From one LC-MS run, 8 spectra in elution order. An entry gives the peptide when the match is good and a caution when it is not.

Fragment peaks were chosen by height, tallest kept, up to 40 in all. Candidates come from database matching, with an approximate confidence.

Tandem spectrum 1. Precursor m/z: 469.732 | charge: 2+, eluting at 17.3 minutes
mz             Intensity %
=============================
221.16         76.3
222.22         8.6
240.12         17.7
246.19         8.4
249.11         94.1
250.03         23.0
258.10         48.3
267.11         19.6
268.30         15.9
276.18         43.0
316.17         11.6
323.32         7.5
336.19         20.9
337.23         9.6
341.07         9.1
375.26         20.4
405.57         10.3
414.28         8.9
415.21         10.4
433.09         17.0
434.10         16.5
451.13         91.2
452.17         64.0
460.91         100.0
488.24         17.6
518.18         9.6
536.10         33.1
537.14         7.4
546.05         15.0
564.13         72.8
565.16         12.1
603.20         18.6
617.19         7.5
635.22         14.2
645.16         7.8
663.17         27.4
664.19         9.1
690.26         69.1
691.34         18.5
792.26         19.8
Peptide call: E[Dehydrated]HSDLVEK [65%]; alternatively EHS[Dehydrated]DLVEK [20%]
Source protein: Iron-sulfur cluster assembly protein SufD (sufD, O32165); Organism: Bacillus subtilis
Marked peaks under the best match:
  221.16 a2+
  249.11 b2+
  276.18 y2+
  323.32 b6-H2O++
  336.19 b3+
  375.26 y3+
  414.28 y7++
  433.09 b4-H2O+
  451.13 b4+
  460.91 prec-H2O++
  488.24 y4+
  546.05 b5-H2O+
  564.13 b5+
  565.16 b5+ M+1
  603.20 y5+
  645.16 b6-H2O+
  663.17 b6+
  664.19 b6+ M+1
  690.26 y6+
  691.34 y6+ M+1
  792.26 b7+

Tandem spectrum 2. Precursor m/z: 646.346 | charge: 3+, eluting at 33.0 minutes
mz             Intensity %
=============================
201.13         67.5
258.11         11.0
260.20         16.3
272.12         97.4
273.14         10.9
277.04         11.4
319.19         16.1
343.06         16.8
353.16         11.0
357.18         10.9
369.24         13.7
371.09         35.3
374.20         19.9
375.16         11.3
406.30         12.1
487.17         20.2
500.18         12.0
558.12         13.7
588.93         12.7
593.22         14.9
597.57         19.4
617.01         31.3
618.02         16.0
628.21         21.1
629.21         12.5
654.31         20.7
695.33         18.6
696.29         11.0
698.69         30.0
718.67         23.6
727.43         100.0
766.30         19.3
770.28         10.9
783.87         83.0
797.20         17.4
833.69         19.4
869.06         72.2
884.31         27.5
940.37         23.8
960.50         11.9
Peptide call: TVAVIGYGSQ[Deamidated]GHAHALNLK [90%]
Source protein: Ketol-acid reductoisomerase (NADP(+)) (ilvC, P37253); Organism: Bacillus subtilis; Order not fixed by the main ion series: T1-V2, S9-Q10, G11-H12, L18-K19
Marked peaks:
  201.13 b2+
  260.20 y2+
  272.12 b3+
  353.16 b4-H2O+
  357.18 y3-NH3+
  371.09 b4+
  374.20 y3+
  487.17 y4+
  558.12 y5+
  588.93 y11++
  617.01 y12++
  695.33 y6+
  696.29 y6+ M+1
  698.69 y13++
  727.43 y14++
  766.30 y7+
  783.87 y15++
  833.69 y16++
  869.06 y17++
  960.50 y9+

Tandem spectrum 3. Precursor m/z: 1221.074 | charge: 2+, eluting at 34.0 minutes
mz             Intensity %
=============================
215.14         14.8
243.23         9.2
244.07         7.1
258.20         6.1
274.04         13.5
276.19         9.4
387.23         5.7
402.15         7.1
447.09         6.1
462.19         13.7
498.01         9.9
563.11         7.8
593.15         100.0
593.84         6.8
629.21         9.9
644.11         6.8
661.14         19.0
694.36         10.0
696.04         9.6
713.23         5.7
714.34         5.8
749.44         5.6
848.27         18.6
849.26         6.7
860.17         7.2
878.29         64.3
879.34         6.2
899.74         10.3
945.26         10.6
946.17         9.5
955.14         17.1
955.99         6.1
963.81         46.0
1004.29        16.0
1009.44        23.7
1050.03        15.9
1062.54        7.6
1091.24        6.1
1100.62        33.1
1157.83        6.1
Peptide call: EITGDQSVN[Deamidated]GITYVDRETGEEK [35%]
Marked peaks:
  215.14 a2+
  243.23 b2+
  258.20 y2-H2O+
  276.19 y2+
  387.23 y3-H2O+
  462.19 y4+
  563.11 y5+
  644.11 b6+
  713.23 b7-H2O+
  714.34 b7-NH3+
  848.27 y7+
  849.26 y7+ M+1
  899.74 y16++
  945.26 b9+
  963.81 y17++
  1062.54 y9+
  1091.24 y20-H2O++

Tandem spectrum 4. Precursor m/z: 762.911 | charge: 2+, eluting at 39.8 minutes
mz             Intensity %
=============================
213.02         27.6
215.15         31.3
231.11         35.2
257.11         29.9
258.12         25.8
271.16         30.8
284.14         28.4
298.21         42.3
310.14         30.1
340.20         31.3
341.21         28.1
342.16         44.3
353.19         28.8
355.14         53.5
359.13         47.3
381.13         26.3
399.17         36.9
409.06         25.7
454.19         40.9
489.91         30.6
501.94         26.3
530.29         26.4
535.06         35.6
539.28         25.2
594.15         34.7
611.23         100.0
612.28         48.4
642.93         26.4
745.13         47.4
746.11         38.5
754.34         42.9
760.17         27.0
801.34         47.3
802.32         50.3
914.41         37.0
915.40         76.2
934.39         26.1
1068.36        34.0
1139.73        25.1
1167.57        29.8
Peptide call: ELRD[Dehydrated]DLGSQAVALR [15%]; alternatively ELRDD[Dehydrated]LGSQAVALR [15%]; alternatively E[Dehydrated]LRDDLGSQAVALR [10%]
Marked peaks under the best match:
  215.15 a2+
  359.13 y3+
  381.13 b3-H2O+
  399.17 b3+
  594.15 b5-NH3+
  611.23 b5+
  612.28 b5+ M+1
  801.34 y8+
  914.41 y9+

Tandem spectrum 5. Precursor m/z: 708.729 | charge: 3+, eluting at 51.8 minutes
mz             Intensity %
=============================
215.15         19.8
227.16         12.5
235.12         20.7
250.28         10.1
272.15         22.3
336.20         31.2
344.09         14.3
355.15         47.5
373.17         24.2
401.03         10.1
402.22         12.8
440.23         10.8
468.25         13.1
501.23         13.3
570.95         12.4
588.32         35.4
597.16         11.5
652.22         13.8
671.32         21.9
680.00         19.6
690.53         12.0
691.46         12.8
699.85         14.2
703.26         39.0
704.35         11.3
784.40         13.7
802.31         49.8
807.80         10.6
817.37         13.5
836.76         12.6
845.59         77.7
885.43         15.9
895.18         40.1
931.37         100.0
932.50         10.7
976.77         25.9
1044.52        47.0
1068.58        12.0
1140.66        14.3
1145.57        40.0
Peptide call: TAYVGSELYGK[Butyryl]TLGIVGLGR [30%]
Marked peaks:
  336.20 b3+ or y7++
  402.22 y4+
  501.23 y5+
  570.95 y11++
  652.22 y12++
  671.32 y7+
  699.85 y13-H2O++
  784.40 y8+
  817.37 y15++
  845.59 y16++
  885.43 y9+
  895.18 y17++
  976.77 y18++
  1140.66 y11+

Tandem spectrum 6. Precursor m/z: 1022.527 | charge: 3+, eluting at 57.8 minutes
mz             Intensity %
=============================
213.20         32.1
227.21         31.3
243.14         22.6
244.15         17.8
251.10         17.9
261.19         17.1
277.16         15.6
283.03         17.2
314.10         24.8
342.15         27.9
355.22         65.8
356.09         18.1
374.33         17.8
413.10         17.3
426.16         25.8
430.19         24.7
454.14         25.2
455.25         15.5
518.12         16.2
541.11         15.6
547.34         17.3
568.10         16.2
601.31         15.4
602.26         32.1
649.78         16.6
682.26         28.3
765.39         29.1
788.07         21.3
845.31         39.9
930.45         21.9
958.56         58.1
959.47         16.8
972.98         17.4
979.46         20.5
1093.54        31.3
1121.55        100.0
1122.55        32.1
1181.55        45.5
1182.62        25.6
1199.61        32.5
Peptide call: IRQGNIYIYPEQVYFN[Deamidated]STLYGDLGLK [40%]
Marked peaks:
  243.14 y2-NH3+
  342.15 b6++
  413.10 y4-NH3+
  430.19 y4+
  602.26 y6+
  682.26 b6+
  765.39 y7+
  788.07 b13++
  845.31 b7+
  930.45 a8+
  958.56 b8+
  959.47 b8+ M+1
  972.98 y17++
  979.46 y9+
  1093.54 a9+
  1121.55 b9+
  1122.55 b9+ M+1
  1181.55 y11+
  1182.62 y11+ M+1

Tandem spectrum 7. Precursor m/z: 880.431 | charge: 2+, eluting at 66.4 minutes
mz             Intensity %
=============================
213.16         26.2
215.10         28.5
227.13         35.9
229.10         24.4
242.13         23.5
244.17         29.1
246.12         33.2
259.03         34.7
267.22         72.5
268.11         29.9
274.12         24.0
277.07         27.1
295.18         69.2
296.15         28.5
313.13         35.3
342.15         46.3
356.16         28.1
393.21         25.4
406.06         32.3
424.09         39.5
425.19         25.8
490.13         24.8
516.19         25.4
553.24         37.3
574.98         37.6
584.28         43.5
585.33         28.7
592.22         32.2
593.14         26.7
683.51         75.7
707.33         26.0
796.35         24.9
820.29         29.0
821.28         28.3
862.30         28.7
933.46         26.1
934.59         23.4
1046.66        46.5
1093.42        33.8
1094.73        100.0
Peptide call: FFEEIC[Carbamidomethyl]LLDQAFVK as its M+1 isotope [55%]; alternatively FFEEIC[Carbamidomethyl]LLDQ[Deamidated]AFVK [15%]
Marked peaks under the best match:
  229.10 y2-NH3+
  246.12 y2+
  267.22 a2+
  277.07 b2-H2O+
  295.18 b2+
  393.21 y3+
  406.06 b3-H2O+
  424.09 b3+
  553.24 b4+
  592.22 y5+
  707.33 y6+
  820.29 y7+
  933.46 y8+
  1093.42 y9+

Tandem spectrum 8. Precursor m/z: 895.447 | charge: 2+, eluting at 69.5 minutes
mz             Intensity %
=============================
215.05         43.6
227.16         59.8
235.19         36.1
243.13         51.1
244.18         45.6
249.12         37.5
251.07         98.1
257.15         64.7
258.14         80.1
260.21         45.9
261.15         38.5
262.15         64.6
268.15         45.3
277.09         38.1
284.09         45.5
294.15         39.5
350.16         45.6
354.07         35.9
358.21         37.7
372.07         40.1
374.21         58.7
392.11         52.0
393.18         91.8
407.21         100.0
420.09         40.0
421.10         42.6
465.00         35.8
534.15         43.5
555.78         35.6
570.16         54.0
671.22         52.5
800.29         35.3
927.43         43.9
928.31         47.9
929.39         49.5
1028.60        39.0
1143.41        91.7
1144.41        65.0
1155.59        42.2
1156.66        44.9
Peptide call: AAN[Deamidated]YLLDDIETYFLK [95%]
Source protein: Probable siderophore-binding lipoprotein YfiY (yfiY, O31567); Organism: Bacillus subtilis; Order not fixed by the main ion series: A1-N3, D8-I9, L14-K15
Marked peaks:
  258.14 b3+
  260.21 y2+
  407.21 y3+
  421.10 b4+
  534.15 b5+
  570.16 y4+
  671.22 y5+
  800.29 y6+
  1028.60 y8+
  1143.41 y9+
  1144.41 y9+ M+1

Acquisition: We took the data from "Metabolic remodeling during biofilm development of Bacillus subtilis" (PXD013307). Sampled organism(s): Bacillus subtilis subsp. subtilis NCIB 3610 = ATCC 6051 = DSM 10. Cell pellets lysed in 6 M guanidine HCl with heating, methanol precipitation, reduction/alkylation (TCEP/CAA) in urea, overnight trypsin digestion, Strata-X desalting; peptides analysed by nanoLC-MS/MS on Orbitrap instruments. Sample conditions: strain: NCIB 3610; material: pellicle biofilm cells; time: 28 h. Digest: trypsin. How were the ions fragmented? By HCD. The fragment scans are low resolution (about ±0.5 m/z).